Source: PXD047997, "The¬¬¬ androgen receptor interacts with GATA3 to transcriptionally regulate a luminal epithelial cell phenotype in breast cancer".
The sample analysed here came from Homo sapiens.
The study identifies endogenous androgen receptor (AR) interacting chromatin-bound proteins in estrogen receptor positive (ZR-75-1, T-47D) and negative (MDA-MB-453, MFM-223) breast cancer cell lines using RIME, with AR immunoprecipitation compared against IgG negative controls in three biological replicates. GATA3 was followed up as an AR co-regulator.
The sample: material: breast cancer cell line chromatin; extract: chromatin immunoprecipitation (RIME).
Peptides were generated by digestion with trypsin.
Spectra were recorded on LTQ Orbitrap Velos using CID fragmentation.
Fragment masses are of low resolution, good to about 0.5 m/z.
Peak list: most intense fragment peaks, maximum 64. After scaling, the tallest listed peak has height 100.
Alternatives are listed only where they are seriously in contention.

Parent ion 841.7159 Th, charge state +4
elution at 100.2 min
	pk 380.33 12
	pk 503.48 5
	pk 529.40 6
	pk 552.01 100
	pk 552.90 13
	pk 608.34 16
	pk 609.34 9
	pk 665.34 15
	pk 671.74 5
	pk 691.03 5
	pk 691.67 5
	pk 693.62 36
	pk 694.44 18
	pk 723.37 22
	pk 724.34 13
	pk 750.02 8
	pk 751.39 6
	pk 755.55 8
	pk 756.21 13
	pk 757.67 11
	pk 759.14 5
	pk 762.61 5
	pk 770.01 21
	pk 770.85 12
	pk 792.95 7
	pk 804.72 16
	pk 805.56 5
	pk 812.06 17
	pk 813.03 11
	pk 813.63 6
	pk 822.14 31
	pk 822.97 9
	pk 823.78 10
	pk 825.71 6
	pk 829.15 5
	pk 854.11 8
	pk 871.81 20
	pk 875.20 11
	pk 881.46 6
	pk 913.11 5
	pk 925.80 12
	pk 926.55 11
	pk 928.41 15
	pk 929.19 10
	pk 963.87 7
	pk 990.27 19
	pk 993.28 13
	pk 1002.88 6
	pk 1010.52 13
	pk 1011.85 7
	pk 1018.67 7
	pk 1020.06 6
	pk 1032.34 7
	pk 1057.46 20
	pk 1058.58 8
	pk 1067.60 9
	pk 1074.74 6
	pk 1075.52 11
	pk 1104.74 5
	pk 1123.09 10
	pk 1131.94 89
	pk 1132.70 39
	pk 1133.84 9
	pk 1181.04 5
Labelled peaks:
* 723.37 = y6
* 552.01 = y10++
* 608.34 = y11++
* 693.62 = y13++
* 822.14 = y15++
* 871.81 = y16++
* 770.01 = y21+++
* 928.41 = b8
* 1057.46 = b9
* 529.40 = b9++
* 691.03 = b12++
* 755.55 = b13++
* 812.06 = b14++
* 990.27 = b17++
* 1018.67 = b18++
* 1075.52 = b19++
* 1131.94 = b20++
* 925.80 = b16++ or y25-H2O+++
* 724.34 = y6 M+1
* 1058.58 = b9 M+1
Call: LTEVKDELEPLLELVEQGIIPPGKGSQYLR
Confidence in the match: 0.90
Other possibilities: none
Modified residues: none | Elemental formula: C152H251N37O48 | Calculated monoisotopic mass: 3362.8337 Da | Mass error: +0.2 ppm | Intensity explained: 54% | Backbone bonds with an ion: 11 of 29 | Protein match: Something about silencing protein 10 (UTP3, Q9NQZ2) | Position in protein: 237-266 | Order not fixed by the main ion series: L1-L8, P10-L12, E16-Q17, P21-K24, G25-R30